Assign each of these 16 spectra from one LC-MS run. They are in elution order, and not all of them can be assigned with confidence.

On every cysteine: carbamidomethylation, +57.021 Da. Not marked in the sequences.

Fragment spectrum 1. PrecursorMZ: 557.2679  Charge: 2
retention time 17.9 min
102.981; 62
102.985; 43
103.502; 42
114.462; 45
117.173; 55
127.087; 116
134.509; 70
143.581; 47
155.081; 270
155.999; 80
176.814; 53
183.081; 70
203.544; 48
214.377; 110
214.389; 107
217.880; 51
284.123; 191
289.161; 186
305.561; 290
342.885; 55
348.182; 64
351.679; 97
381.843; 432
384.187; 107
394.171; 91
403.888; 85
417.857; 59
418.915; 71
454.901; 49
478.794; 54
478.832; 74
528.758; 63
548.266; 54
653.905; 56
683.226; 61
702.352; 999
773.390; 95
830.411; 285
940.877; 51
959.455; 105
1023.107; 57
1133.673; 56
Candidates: {"GPEGAP[+15.9949]GKDGGR": "fair"}
Fragment annotation: 127.087 (a2), 155.081 (b2), 284.123 (b3), 289.161 (y3), 351.679 (y7++), 394.171 (b5-H2O), 528.758 (y11++), 548.266 (parent-H2O++), 702.352 (y7), 773.390 (y8), 830.411 (y9), 959.455 (y10)

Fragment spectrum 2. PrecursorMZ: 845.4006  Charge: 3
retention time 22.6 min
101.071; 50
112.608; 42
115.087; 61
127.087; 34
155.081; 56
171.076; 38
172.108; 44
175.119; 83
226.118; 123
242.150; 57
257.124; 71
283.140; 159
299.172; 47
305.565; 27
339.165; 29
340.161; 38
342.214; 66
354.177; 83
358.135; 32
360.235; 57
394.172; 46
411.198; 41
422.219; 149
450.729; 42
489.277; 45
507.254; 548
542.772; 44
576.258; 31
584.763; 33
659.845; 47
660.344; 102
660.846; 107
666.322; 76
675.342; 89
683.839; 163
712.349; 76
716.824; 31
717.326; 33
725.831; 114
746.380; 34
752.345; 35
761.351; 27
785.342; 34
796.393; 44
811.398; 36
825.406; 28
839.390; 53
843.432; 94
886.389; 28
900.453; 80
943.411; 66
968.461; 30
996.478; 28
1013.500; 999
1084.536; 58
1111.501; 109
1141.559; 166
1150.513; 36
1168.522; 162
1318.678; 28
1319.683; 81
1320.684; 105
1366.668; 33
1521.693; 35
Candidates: {"GDQGP[+15.9949]KGETGPAGPQGAP[+15.9949]GPAGEEGKR": "fair"}
Fragment annotation: 101.071 (imm. Q), 127.087 (int. GP-CO), 155.081 (int. GP), 171.076 (int. GP[+15.9949]), 172.108 (y3-NH3++), 175.119 (y1), 226.118 (int. PQ), 242.150 (int. P[+15.9949]K), 257.124 (int. QGA), 283.140 (int. GPQ), 299.172 (int. GP[+15.9949]K), 339.165 (int. AP[+15.9949]GP), 340.161 (int. GPQG), 354.177 (int. AGPQ), 358.135 (b4), 360.235 (y3), 422.219 (y8++), 450.729 (y9++), 489.277 (y4), 507.254 (y10++), 542.772 (y11++), 584.763 (b13++), 675.342 (y6), 683.839 (y14++), 712.349 (y15++), 716.824 (b16-H2O++), 717.326 (b16-H2O++ M+1), 725.831 (b16++), 746.380 (y7), 752.345 (b17-H2O++), 761.351 (b17++), 785.342 (b8), 796.393 (y17++), 839.390 (parent-H2O+++), 843.432 (y8), 886.389 (b9), 900.453 (y9), 943.411 (b10), 968.461 (y21++), 996.478 (y10-NH3), 1013.500 (y10), 1084.536 (y11), 1111.501 (b12), 1141.559 (y12), 1150.513 (b13-H2O), 1168.522 (b13), 1366.668 (y14), 1521.693 (b17)

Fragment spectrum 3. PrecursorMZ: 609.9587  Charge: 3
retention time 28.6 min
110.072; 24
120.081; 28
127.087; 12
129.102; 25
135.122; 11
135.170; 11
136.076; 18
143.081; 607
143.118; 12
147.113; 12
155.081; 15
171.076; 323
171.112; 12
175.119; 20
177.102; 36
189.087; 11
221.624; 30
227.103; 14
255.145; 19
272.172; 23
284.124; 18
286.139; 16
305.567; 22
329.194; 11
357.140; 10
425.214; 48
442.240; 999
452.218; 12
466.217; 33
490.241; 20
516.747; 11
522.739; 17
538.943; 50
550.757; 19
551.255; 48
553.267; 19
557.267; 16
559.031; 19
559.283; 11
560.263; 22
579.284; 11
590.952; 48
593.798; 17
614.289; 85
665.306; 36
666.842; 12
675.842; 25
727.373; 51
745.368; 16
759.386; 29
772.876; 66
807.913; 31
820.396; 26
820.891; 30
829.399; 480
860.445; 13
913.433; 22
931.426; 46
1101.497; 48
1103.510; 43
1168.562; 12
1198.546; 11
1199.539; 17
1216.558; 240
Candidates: {"GP[+15.9949]P[+15.9949]GYRGPTGELGDP[+15.9949]GPR": "fair"}
Fragment annotation: 127.087 (int. GP-CO), 136.076 (imm. Y), 143.081 (a2), 143.118 (int. LG-CO), 155.081 (int. GP), 171.076 (b2), 171.112 (int. LG), 175.119 (y1), 221.624 (y4++), 227.103 (int. P[+15.9949]P[+15.9949]), 255.145 (y2-NH3), 272.172 (y2), 284.124 (b3), 286.139 (int. LGD), 329.194 (y3), 425.214 (y4-NH3), 442.240 (y4), 490.241 (int. P[+15.9949]GYR), 551.255 (b11++), 553.267 (y16+++), 557.267 (y5), 590.952 (y17+++), 614.289 (y6), 727.373 (y7), 772.876 (y15++), 820.396 (y16-H2O++), 820.891 (y16-NH3++), 829.399 (y16++), 913.433 (y9), 1101.497 (b11), 1168.562 (y12)

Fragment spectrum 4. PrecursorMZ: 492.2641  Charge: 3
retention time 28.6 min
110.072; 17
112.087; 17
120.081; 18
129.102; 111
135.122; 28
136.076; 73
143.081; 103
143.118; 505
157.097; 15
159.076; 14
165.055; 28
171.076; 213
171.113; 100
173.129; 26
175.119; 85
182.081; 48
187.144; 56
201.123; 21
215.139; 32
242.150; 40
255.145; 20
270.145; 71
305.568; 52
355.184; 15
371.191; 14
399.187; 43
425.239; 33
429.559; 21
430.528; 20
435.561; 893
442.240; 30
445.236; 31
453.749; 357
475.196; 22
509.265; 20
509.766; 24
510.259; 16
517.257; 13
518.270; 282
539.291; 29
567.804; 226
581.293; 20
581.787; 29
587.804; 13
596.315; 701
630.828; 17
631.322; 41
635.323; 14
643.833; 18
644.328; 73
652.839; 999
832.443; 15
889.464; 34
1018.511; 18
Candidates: {"GLP[+15.9949]GVEGPRGPP[+15.9949]GPR": "fair"}
Fragment annotation: 112.087 (imm. R-NH3), 129.102 (int. GV-CO), 143.081 (int. P[+15.9949]G-CO), 143.118 (a2), 157.097 (int. GV), 171.076 (int. P[+15.9949]G), 171.113 (b2), 175.119 (y1), 255.145 (y2-NH3), 270.145 (int. P[+15.9949]GV), 399.187 (int. P[+15.9949]GVE), 425.239 (y8++), 435.561 (y13+++), 442.240 (y4), 445.236 (y9-NH3++), 453.749 (y9++), 509.265 (y10-H2O++), 509.766 (y10-H2O++ M+1), 518.270 (y10++), 539.291 (y5), 567.804 (y11++), 587.804 (y12-NH3++), 596.315 (y6), 643.833 (y13-H2O++), 644.328 (y13-NH3++), 652.839 (y13++), 832.443 (y8-NH3), 889.464 (y9-NH3), 1018.511 (y10-NH3)

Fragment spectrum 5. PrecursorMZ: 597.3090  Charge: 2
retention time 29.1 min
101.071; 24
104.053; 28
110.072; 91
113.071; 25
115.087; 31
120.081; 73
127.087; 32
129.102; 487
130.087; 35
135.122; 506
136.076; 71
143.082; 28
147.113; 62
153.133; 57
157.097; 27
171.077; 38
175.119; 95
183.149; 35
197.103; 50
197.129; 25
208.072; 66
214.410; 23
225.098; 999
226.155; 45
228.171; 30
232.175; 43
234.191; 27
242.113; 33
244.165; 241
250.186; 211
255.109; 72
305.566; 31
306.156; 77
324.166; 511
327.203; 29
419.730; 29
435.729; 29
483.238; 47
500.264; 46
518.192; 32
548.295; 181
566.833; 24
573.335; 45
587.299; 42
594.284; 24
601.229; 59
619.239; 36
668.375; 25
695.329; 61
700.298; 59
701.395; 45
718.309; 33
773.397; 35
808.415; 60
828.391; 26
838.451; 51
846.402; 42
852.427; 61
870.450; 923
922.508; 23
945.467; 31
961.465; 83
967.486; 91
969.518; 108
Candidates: {"SHVPSVSPPMR": "firm"}
PTMs: none
Explained intensity: 47%
Bond coverage: 7 of 10
Protein match: Basement membrane-specific heparan sulfate proteoglycan core protein (Hspg2, E9PZ16)
Species: Mus musculus
Residues the ladder does not order: S1-H2, S5-V6
Fragment annotation: 104.053 (imm. M), 110.072 (imm. H), 175.119 (y1), 197.103 (a2), 197.129 (int. VP), 225.098 (b2), 306.156 (y2), 324.166 (b3), 435.729 (y8++), 483.238 (y4-NH3), 500.264 (y4), 587.299 (y5), 773.397 (y7), 870.450 (y8), 969.518 (y9)

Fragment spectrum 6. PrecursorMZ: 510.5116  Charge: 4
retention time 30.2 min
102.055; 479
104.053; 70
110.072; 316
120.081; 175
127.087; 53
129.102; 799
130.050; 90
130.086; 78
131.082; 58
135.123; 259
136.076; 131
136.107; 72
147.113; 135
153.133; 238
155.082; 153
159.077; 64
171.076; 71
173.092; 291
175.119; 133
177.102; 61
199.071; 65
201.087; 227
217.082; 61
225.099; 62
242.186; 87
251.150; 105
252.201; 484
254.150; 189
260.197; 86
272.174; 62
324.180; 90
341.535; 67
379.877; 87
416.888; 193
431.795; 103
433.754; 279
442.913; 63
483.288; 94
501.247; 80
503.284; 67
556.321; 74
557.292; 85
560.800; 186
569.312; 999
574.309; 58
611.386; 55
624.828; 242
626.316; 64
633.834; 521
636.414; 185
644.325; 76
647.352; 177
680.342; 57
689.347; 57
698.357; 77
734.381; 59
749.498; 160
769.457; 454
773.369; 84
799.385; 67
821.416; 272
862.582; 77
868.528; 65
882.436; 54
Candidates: {"IKAEDSEEN[+0.9840]GVFKYRPR": "good"}
PTMs: deamidation on N9
Explained intensity: 40%
Bond coverage: 11 of 16
Protein match: Integrin-binding sialoprotein (Ibsp, Q61711)
Species: Mus musculus
Residues the ladder does not order: I1-K2, A3-E4, F12-R15
Fragment annotation: 102.055 (imm. E), 120.081 (imm. F), 136.076 (imm. Y), 175.119 (y1), 242.186 (b2), 272.174 (y2), 341.535 (y8+++), 379.877 (y9+++), 433.754 (y6++), 483.288 (y7++), 503.284 (y8-NH3++), 557.292 (b5), 560.800 (y9-NH3++), 569.312 (y9++), 574.309 (y4-NH3), 624.828 (y10-H2O++), 626.316 (b6-H2O), 633.834 (y10++), 644.325 (b6), 680.342 (parent+++), 689.347 (y11-H2O++), 698.357 (y11++), 773.369 (b7), 799.385 (y13++)

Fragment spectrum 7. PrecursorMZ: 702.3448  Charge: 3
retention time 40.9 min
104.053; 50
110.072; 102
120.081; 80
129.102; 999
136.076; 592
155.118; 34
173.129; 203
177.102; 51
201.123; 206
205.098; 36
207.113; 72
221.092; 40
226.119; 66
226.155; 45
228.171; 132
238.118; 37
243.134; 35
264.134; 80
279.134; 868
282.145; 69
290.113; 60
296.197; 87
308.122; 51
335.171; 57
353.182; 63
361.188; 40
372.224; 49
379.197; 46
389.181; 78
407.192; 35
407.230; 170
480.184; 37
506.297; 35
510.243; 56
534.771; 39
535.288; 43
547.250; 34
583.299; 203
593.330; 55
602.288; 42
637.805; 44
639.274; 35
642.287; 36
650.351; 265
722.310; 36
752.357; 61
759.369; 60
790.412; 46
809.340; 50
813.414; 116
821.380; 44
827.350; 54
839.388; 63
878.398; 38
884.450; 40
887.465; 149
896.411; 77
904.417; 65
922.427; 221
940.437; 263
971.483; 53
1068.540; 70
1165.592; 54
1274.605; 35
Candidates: {"LSLEGDHSTPPSAYGSVKPY": "firm"}
PTMs: none
Explained intensity: 67%
Bond coverage: 14 of 19
Protein match: Annexin A2 (Anxa2, P07356)
Species: Mus musculus
Residues the ladder does not order: L1-S2, E4-H7, P19-Y20
Fragment annotation: 110.072 (imm. H), 136.076 (imm. Y), 173.129 (a2), 201.123 (b2), 221.092 (int. YG), 226.155 (int. KP), 228.171 (int. VK), 243.134 (int. LE), 264.134 (int. PPS-H2O), 279.134 (y2), 282.145 (int. PPS), 290.113 (int. YGS-H2O), 296.197 (b3-H2O), 308.122 (int. YGS), 353.182 (int. PPSA), 372.224 (int. GSVK), 407.192 (int. YGSV), 407.230 (y3), 506.297 (y4), 510.243 (b10-H2O++), 534.771 (y10++), 583.299 (y11++), 593.330 (y5), 602.288 (b12-H2O++), 637.805 (b13-H2O++), 650.351 (y6), 752.357 (b7), 813.414 (y7), 821.380 (b8-H2O), 839.388 (b8), 884.450 (y8), 896.411 (y17++), 922.427 (b9-H2O), 940.437 (b9), 971.483 (y9), 1068.540 (y10), 1165.592 (y11), 1274.605 (b13-H2O)

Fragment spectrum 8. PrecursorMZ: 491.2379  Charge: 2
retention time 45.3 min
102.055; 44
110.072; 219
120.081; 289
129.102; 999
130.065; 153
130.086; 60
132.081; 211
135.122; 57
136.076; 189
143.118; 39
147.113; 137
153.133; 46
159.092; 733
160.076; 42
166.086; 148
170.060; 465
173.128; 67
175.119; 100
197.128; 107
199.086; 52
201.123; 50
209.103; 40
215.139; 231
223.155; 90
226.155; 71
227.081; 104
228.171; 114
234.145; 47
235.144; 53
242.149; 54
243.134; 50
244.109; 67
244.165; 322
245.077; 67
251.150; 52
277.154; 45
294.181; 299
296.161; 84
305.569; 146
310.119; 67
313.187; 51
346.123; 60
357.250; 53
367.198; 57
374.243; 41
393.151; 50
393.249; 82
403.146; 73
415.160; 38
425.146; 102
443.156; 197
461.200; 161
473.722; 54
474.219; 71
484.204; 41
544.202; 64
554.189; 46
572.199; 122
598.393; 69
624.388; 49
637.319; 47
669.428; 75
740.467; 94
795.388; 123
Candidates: {"WGTDEVKF": "good"}
PTMs: none
Explained intensity: 25%
Bond coverage: 6 of 7
Protein match: Annexin A4 (Anxa4, P97429)
Species: Mus musculus
Residues the ladder does not order: D4-E5
Fragment annotation: 102.055 (imm. E), 120.081 (imm. F), 159.092 (imm. W), 166.086 (y1), 244.109 (b2), 277.154 (y2-NH3), 294.181 (y2), 346.123 (int. TDE), 393.249 (y3), 403.146 (int. GTDE), 637.319 (y5), 795.388 (y7)

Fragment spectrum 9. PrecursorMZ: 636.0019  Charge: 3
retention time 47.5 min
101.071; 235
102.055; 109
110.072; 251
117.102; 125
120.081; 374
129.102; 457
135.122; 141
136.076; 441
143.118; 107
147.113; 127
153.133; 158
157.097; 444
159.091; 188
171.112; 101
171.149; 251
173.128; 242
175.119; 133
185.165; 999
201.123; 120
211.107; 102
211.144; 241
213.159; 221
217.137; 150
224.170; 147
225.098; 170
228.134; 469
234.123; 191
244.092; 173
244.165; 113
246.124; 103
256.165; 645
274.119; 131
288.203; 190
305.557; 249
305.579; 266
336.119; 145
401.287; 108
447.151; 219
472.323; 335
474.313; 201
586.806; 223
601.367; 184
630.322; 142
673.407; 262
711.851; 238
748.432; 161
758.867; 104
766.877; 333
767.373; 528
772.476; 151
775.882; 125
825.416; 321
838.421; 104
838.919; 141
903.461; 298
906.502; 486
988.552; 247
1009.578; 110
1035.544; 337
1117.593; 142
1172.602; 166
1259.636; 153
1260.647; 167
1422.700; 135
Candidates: {"LVQDYGLESEVAQHLAK[+6.0201]": "good"}
PTMs: a heavy SILAC label on K17
Explained intensity: 28%
Bond coverage: 8 of 16
Protein match: Glycerol-3-phosphate dehydrogenase, mitochondrial (Gpd2, Q64521)
Species: Mus musculus
Residues the ladder does not order: L1-V2, Q3-L7, S9-E10, A12-Q13, H14-L15
Fragment annotation: 101.071 (imm. Q), 102.055 (imm. E), 110.072 (imm. H), 135.122 (y1-H2O), 136.076 (imm. Y), 153.133 (y1), 185.165 (a2), 213.159 (b2), 224.170 (y2), 336.119 (int. DYG), 474.313 (y4), 673.407 (y6), 772.476 (y7), 838.421 (y15-H2O++), 838.919 (y15-NH3++), 988.552 (y9), 1117.593 (y10)

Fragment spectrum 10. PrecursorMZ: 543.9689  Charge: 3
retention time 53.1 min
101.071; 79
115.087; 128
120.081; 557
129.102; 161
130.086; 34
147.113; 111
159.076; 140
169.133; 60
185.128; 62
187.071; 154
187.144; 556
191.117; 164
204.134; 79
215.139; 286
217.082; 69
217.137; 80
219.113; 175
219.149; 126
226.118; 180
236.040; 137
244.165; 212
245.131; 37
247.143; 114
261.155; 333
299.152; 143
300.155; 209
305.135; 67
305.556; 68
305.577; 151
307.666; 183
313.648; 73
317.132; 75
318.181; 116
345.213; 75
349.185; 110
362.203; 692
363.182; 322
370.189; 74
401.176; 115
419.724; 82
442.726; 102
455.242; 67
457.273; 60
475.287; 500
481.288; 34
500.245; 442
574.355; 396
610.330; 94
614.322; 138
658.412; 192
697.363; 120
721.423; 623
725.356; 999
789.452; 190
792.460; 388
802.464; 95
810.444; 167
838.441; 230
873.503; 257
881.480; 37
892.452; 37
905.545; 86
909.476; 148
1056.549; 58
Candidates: {"DERVPQIAFVITGGK": "firm"}
PTMs: none
Explained intensity: 75%
Bond coverage: 12 of 14
Protein match: Collagen alpha-3(VI) chain (Col6a3, E9PWQ3)
Species: Mus musculus
Residues the ladder does not order: D1-R3
Fragment annotation: 101.071 (imm. Q), 120.081 (imm. F), 129.102 (y1-H2O), 130.086 (y1-NH3), 147.113 (y1), 159.076 (int. TG), 185.128 (int. IA), 187.144 (int. IT-CO), 191.117 (int. AF-CO), 204.134 (y2), 215.139 (int. IT), 217.082 (a2), 219.113 (int. AF), 219.149 (int. FV-CO), 226.118 (int. PQ), 247.143 (int. FV), 261.155 (y3), 299.152 (b5++), 318.181 (int. AFV), 362.203 (y4), 363.182 (b6++), 401.176 (b3), 419.724 (b7++), 455.242 (b8++), 457.273 (y5-H2O), 475.287 (y5), 481.288 (int. RVPQ), 500.245 (b4), 574.355 (y6), 697.363 (a6), 721.423 (y7), 725.356 (b6), 792.460 (y8), 810.444 (a7), 838.441 (b7), 881.480 (a8), 892.452 (b8-NH3), 905.545 (y9), 909.476 (b8), 1056.549 (b9)

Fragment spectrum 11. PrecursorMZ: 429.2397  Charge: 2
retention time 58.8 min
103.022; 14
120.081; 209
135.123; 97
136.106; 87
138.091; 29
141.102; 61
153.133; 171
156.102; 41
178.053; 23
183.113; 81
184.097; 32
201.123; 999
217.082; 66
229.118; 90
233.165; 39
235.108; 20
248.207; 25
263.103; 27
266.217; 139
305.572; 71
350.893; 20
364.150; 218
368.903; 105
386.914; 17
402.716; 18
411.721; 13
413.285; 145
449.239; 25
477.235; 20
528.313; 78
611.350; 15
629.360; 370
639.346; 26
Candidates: {"DLTDFLK[+6.0201]": "firm"}
PTMs: a heavy SILAC label on K7
Explained intensity: 82%
Bond coverage: 5 of 6
Protein match: Collagen alpha-3(VI) chain (Col6a3, E9PWQ3)
Species: Mus musculus
Residues the ladder does not order: D1-L2
Fragment annotation: 120.081 (imm. F), 135.123 (y1-H2O), 136.106 (y1-NH3), 153.133 (y1), 201.123 (a2), 217.082 (int. TD), 229.118 (b2), 235.108 (int. DF-CO), 248.207 (y2-H2O), 263.103 (int. DF), 266.217 (y2), 364.150 (int. TDF), 413.285 (y3), 477.235 (int. LTDF), 528.313 (y4), 611.350 (y5-H2O), 629.360 (y5)

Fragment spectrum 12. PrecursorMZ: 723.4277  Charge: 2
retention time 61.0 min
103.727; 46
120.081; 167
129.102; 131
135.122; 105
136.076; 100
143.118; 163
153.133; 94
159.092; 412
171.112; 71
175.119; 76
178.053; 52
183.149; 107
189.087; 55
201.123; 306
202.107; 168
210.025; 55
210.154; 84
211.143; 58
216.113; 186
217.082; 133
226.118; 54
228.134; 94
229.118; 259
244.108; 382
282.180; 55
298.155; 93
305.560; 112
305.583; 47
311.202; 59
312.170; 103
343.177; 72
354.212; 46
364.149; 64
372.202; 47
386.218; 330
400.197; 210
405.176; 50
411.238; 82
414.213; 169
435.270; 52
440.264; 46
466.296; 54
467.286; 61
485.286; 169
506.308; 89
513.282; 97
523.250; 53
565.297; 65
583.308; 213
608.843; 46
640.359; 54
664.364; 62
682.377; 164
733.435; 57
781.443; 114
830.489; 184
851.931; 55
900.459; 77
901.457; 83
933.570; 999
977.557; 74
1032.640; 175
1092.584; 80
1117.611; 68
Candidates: {"GIGWVPIGSLDVVK[+6.0201]": "fair"}
Fragment annotation: 135.122 (y1-H2O), 143.118 (a2), 153.133 (y1), 159.092 (imm. W), 171.112 (b2), 228.134 (b3), 343.177 (int. GWV), 386.218 (a4), 414.213 (b4), 466.296 (y4), 467.286 (y9++), 485.286 (a5), 513.282 (b5), 583.308 (int. PIGSLD), 933.570 (y9), 1032.640 (y10)

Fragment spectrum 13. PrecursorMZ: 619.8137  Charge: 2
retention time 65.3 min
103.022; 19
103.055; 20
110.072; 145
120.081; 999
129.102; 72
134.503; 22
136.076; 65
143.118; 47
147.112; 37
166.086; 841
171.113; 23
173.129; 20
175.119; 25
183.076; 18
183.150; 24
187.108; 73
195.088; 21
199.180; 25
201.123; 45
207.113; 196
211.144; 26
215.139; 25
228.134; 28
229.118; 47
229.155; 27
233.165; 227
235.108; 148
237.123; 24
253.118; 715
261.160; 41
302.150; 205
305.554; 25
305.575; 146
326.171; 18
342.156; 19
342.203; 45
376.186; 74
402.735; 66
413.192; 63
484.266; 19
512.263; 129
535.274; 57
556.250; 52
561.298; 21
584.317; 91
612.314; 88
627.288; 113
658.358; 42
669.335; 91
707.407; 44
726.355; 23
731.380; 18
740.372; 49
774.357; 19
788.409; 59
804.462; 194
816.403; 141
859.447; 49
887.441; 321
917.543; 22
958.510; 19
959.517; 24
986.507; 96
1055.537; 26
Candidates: {"FLDVHGFAVSF": "firm"}
PTMs: none
Explained intensity: 69%
Bond coverage: 8 of 10
Protein match: C-type lectin domain family 3 member A (Clec3a, Q9EPW4)
Species: Mus musculus
Residues the ladder does not order: F1-L2, V4-H5
Fragment annotation: 110.072 (imm. H), 120.081 (imm. F), 143.118 (int. AV-CO), 166.086 (y1), 171.113 (int. AV), 187.108 (int. VS), 195.088 (int. HG), 201.123 (int. LD-CO), 229.118 (int. LD), 233.165 (a2), 235.108 (y2-H2O), 253.118 (y2), 261.160 (b2), 342.156 (int. HGF), 376.186 (b3), 413.192 (int. HGFA), 584.317 (a5), 612.314 (b5), 669.335 (b6), 788.409 (a7), 816.403 (b7), 859.447 (a8), 887.441 (b8), 958.510 (a9), 986.507 (b9), 1055.537 (b10-H2O)

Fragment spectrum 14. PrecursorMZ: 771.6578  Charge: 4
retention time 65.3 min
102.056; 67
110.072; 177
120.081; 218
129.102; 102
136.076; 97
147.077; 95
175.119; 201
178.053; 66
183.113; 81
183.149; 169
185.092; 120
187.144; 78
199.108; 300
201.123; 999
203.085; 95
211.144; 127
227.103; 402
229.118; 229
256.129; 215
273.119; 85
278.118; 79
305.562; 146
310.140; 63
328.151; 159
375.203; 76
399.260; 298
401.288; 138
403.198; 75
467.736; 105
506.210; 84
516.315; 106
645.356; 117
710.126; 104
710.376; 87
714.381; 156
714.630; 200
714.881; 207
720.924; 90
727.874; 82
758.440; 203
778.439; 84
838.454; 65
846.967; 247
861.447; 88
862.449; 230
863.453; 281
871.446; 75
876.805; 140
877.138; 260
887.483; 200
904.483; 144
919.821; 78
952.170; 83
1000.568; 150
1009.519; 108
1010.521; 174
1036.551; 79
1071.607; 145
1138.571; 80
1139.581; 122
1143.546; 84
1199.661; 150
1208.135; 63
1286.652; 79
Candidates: {"DLPETLDELHLDHN[+0.9840]KIQAIELEDLLR": "good"}
PTMs: deamidation on N14
Explained intensity: 46%
Bond coverage: 16 of 25
Protein match: Biglycan (Bgn, Q3TAF9)
Species: Mus musculus
Residues the ladder does not order: D1-L2, P3-E4, T5-L6, D7-L11, K15-I16
Fragment annotation: 102.056 (imm. E), 110.072 (imm. H), 175.119 (y1), 201.123 (a2), 229.118 (b2), 310.140 (int. PET-H2O), 328.151 (int. PET), 401.288 (y3), 516.315 (y4), 645.356 (y5), 714.630 (y24++++), 714.881 (y24++++ M+1), 720.924 (y12++), 758.440 (y6), 778.439 (y13++), 838.454 (y14-NH3++), 846.967 (y14++), 877.138 (y22+++), 887.483 (y7), 904.483 (y15++), 1000.568 (y8), 1071.607 (y9), 1199.661 (y10), 1208.135 (y20++)

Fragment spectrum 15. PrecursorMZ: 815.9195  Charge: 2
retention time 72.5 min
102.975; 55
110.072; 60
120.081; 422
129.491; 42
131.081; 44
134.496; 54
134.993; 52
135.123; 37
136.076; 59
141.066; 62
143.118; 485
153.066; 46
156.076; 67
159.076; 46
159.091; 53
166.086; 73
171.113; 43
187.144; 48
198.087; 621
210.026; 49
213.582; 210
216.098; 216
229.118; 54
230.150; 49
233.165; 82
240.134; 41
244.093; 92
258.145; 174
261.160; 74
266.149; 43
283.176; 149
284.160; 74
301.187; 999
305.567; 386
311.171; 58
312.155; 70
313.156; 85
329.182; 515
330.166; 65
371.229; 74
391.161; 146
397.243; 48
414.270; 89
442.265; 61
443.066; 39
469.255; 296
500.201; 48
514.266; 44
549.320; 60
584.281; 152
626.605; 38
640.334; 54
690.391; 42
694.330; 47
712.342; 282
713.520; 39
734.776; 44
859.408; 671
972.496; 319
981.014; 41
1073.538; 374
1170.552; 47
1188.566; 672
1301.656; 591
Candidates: no peptide assigned

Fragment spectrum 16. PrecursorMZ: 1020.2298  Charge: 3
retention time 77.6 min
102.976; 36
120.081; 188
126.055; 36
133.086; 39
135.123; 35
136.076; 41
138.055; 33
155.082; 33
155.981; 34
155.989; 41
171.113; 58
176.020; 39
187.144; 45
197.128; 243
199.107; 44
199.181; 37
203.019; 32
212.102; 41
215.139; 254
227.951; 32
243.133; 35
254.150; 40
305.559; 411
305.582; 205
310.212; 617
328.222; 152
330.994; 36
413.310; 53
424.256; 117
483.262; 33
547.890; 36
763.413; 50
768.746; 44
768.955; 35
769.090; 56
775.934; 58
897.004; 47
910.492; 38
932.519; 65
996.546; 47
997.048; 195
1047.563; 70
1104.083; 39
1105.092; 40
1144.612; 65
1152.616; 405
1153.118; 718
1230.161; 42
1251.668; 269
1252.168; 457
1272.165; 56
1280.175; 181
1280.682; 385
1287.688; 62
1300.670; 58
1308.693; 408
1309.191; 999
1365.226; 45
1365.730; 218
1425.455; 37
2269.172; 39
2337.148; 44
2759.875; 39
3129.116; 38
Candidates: {"LTLLGGPTPNTGAALEFVLRNILTSSTGSR isolated at M+2": "good"}
PTMs: none
Explained intensity: 73%
Bond coverage: 11 of 29
Protein match: Collagen alpha-3(VI) chain (Col6a3, E9PWQ3)
Species: Mus musculus
Residues the ladder does not order: L1-T2, P7-T8, N10-T11, G12-A13, L15-E16, F17-R30
Fragment annotation: 120.081 (imm. F), 187.144 (a2), 197.128 (b2-H2O), 212.102 (int. GGP), 215.139 (b2), 310.212 (b3-H2O), 328.222 (b3), 775.934 (y14++), 897.004 (y16++), 910.492 (y27+++), 932.519 (y17++), 996.546 (y19++), 997.048 (y19++ M+1), 1104.083 (y21++), 1152.616 (y22++), 1153.118 (y22++ M+1), 1251.668 (y24++), 1252.168 (y24++ M+1), 1280.175 (y25++), 1280.682 (y25++ M+1), 1287.688 (y12-NH3), 1308.693 (y26++), 1309.191 (y26++ M+1), 1365.226 (y27++), 1365.730 (y27++ M+1)

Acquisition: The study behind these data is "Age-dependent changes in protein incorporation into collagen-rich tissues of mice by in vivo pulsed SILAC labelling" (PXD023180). Biological source: Mus musculus. The sample: treatment: pulsed SILAC heavy lysine diet. The enzyme used for digestion was trypsin. The fragments were produced by HCD.